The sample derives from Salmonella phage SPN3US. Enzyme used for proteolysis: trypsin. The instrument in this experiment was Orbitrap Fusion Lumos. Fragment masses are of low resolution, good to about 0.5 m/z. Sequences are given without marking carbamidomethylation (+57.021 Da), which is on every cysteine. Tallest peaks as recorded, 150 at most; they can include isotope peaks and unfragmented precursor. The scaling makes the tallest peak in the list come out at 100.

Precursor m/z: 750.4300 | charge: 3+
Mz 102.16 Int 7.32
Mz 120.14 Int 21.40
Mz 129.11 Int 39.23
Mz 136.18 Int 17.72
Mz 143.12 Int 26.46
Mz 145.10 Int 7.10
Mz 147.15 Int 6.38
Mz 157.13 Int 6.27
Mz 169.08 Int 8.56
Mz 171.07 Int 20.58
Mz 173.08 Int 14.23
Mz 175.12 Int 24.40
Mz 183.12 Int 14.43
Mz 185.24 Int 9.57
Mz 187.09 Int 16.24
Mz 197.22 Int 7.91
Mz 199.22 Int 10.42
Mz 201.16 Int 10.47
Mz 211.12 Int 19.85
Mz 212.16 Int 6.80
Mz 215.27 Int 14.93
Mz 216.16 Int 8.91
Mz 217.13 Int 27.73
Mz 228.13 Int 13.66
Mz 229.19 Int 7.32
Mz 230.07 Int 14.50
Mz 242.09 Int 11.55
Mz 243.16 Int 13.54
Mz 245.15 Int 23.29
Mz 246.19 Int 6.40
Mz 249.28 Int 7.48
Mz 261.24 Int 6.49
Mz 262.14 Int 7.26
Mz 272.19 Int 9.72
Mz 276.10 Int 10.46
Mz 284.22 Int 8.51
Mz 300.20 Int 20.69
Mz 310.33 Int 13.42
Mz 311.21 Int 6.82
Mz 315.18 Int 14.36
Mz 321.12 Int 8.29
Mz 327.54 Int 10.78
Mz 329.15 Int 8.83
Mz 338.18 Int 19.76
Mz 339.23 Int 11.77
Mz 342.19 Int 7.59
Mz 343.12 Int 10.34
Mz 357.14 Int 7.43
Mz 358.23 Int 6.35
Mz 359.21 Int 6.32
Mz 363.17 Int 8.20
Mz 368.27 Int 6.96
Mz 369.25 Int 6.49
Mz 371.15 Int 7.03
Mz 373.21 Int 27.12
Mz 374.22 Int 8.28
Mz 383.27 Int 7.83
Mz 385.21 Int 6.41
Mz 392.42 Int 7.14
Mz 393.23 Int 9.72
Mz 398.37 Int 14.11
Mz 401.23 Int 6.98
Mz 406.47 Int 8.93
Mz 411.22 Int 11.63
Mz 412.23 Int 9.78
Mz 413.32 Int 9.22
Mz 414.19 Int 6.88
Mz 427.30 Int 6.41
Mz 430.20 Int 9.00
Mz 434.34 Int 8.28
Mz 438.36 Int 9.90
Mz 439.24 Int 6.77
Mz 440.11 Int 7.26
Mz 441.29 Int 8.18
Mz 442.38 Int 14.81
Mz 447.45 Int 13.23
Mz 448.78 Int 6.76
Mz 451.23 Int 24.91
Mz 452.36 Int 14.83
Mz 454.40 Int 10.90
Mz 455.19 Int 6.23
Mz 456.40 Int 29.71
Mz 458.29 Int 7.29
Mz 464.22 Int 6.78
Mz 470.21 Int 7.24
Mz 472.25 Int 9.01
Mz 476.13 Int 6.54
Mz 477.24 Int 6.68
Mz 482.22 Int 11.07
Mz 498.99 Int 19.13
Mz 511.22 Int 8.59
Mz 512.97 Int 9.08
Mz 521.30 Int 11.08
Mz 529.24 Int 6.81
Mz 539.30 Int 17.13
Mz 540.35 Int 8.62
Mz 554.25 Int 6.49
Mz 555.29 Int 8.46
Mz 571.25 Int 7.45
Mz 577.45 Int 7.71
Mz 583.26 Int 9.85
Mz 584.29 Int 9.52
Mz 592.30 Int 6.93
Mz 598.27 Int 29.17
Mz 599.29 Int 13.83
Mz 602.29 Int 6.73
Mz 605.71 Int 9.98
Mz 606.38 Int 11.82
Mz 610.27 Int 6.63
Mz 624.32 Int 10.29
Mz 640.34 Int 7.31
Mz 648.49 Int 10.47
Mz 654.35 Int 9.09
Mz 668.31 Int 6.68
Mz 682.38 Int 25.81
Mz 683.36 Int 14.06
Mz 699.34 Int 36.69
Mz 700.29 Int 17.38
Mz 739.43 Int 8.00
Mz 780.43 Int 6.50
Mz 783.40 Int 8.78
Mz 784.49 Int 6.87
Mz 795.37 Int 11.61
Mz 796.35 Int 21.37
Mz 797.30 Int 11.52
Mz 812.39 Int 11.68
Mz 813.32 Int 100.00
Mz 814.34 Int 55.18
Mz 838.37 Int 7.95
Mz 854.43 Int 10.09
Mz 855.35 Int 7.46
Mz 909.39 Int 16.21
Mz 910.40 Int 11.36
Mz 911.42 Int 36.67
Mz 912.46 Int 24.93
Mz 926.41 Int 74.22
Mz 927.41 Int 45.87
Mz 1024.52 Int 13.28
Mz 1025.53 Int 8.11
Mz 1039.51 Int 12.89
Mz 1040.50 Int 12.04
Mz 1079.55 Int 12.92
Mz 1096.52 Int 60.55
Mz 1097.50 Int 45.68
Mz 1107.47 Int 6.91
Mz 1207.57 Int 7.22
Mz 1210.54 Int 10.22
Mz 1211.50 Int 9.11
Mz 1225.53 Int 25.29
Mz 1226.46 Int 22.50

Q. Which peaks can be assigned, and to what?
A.
y(1) +R	175.12
y(2) +Y	338.18
y(3) +L	451.23
y(4) +F	598.27
y(5) +T	699.34
y(6) +N	813.32
y(7) +L	926.41
y(8) +L	1039.51
y(9) +G	1096.52
y(10) +E	1225.53
b(2) +PF	245.15
b(3) +K	373.21
b(3) 2+	187.09
b(4) +P	470.21
b(5) +L	583.26
b(6) +V	682.38
b(7) +T	783.40
b(8) +A	854.43
b(9) +G	911.42
b(9) 2+	456.40
b(10) +I	1024.52
b(10) 2+	512.97
b(11) 2+ +E	577.45
b(12) +G	1210.54
b(12) 2+	605.71
y(1)-H2O	157.13
y(2)-NH3	321.12
y(6)-H2O	795.37
y(6)-NH3	796.35
y(7)-NH3	909.39
y(9)-NH3	1079.55
y(10)-H2O	1207.57
a(5)	555.29
imm. F	120.14
b(3) iso1	374.22
y(4) iso1	599.29
b(6) iso1	683.36
y(5) iso1	700.29
y(6)-NH3 iso1	797.30
y(6) iso1	814.34
y(7)-NH3 iso1	910.40
b(9) iso1	912.46
y(7) iso1	927.41
b(10) iso1	1025.53
y(9) iso1	1097.50
b(12) iso1	1211.50
y(10) iso1	1226.46

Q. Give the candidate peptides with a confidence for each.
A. PFKPLVTAGIEGLLNTFLYR (prob. 0.99)

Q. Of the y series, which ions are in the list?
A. y1, y2, y3, y4, y5, y6, y7, y8, y9 and y10.

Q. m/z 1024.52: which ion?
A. The peak at m/z 1024.52 is assigned to b(10), which represents the first 10 residues (PFKPLVTAGI), charge 1+.